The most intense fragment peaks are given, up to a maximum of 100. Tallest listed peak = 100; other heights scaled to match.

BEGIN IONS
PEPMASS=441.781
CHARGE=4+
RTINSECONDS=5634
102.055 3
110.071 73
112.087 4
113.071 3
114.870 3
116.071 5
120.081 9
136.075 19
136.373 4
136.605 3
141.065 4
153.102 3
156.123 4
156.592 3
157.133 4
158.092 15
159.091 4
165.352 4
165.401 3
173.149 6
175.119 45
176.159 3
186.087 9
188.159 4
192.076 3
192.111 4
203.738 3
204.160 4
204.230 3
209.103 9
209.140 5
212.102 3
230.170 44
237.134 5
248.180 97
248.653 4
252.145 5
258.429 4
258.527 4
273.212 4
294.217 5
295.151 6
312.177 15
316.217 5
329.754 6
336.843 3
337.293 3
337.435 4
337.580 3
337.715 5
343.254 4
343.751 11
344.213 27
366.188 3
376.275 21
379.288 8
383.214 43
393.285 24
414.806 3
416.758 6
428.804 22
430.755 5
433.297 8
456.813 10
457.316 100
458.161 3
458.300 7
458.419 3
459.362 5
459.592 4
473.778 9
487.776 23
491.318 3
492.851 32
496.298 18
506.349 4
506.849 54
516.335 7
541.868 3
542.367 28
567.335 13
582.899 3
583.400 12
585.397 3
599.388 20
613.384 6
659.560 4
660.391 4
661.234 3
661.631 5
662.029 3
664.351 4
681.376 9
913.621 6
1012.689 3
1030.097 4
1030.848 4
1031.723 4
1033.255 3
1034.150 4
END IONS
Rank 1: [TMT6plex]-K[TMT6plex]VVAGVANALAHR, firm, 99%
Molecular formula: C73[13C]8H140N22[15N]2O19
Intensity explained: 54%
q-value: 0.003
Precursor neutral mass: 1763.095 Da
Order taken from the database: none
Peaks accounted for: y1 175.119, y2 312.177, y2^2+ 156.592, y3 383.214, y3^2+ 192.111, y4 496.298, y4^2+ 248.653, y5 567.335, y6 681.376, b1^2+ 294.217, b2^2+ 343.751, b3^2+ 393.285, b4^2+ 428.804, b5 913.621, b5^2+ 457.316, b6 1012.689, b6^2+ 506.849, b7^2+ 542.367, b8^2+ 599.388, y1-17 158.092, y2-17 295.151, y3-17 366.188, y6-17 664.351, int(AN) 186.087, int(AH) 209.103, immonium H 110.071, immonium R-17 112.087, intact tag 230.170

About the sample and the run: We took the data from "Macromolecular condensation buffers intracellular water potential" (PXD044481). Organism(s): Mus musculus. Conditions of this sample: material: primary lung fibroblasts; tmt channels: control, hypoosmotic, hyperosmotic, low temperature, high temperature (duplicates) mixed in one run. The digesting enzyme was trypsin. Instrument: Q Exactive, HCD.